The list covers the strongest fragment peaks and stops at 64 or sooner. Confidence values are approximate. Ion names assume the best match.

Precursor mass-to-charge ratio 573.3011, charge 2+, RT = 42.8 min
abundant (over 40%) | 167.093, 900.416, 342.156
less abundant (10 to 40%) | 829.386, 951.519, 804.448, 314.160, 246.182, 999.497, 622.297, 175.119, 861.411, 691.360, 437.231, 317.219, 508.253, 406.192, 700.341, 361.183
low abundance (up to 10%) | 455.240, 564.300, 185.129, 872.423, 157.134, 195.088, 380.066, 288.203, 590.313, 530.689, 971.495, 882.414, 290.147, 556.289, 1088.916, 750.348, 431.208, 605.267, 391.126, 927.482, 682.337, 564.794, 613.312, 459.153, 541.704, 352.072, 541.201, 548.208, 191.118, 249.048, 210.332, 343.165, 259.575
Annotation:
y2: 246.182
y3: 317.219
y6: 590.313
y7: 691.360
y8: 804.448
y9: 951.519
b2: 342.156
b3: 455.240
b4: 556.289
b5: 613.312
b6: 700.341
b7: 829.386
b8: 900.416
b9: 999.497
b3-H2O: 437.231
b6-H2O: 682.337
b7-H2O²⁺: 406.192
b8-H2O: 882.414
a1: 167.093
a2: 314.160
a8: 872.423
a9: 971.495
prec-H2O²⁺: 564.300
prec-NH3²⁺: 564.794
Putative peptide: H[Carbamidomethyl]FITGSEAVK [60%]; else [Carbamidomethyl]-HFITGSEAVK [30%]
The fragments leave the site open.
Protein match: Ferredoxin oxidoreductase alpha subunit (forA1, O67254)
Residues: 34-43
Measured neutral mass: 1144.588 Da

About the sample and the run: Species of origin: Aquifex aeolicus. The sample: strain: VF5; material: cells; medium: SME mineral medium with H2/CO2 and thiosulfate; time: late exponential phase; extract: soluble fraction. Digestion: trypsin. Instrument: Q Exactive, HCD.